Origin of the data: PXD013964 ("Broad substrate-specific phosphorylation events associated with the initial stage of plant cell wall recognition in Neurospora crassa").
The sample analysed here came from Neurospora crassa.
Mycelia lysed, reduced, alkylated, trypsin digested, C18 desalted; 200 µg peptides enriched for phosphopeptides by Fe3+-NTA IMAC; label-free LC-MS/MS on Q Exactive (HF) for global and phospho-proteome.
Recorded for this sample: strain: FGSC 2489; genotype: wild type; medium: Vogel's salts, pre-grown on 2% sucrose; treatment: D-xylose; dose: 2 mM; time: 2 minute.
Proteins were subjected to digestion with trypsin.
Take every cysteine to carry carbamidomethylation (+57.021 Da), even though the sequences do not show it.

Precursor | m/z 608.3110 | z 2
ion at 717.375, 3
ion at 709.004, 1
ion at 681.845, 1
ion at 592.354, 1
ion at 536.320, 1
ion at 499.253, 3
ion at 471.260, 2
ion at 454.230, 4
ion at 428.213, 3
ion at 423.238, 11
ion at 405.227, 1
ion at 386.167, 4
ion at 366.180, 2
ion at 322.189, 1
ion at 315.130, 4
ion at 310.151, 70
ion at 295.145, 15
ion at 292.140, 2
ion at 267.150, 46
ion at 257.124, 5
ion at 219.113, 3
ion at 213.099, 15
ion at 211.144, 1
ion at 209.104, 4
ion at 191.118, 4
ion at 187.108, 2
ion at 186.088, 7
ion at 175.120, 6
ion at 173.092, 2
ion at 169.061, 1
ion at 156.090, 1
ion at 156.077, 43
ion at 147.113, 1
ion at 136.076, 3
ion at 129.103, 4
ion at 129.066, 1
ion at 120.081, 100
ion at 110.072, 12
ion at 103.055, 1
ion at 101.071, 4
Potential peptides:
- FFAGQEILPGH (confident, 99%)
Modified residues: none
Molecular formula: C58H82N14O15
Calculated monoisotopic mass: 1214.6084 Da
Mass error: -0.8 ppm
Matched intensity: 90%
Bond coverage: 7 of 10
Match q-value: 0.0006
Protein match: Ferrochelatase (NCU08291, Q7SA94)
Residues: 411-421
Taxon: Neurospora crassa
Measured neutral mass: 1214.607 Da
Order not fixed by the main ion series: G4-E6
Annotation: 156.077: y1, 213.099: y2, 310.151: y3, 423.238: y4, 536.320: y5, 295.145: b2, 366.180: b3, 292.140: y3-H2O, 405.227: y4-H2O, 267.150: a2, 129.066: int. AG, 186.088: int. GQ, 191.118: int. FA-CO, 211.144: int. LP, 219.113: int. FA, 257.124: int. AGQ, 315.130: int. GQE, 386.167: int. AGQE, 428.213: int. GQEI, 101.071: immonium Q, 110.072: immonium H, 120.081: immonium F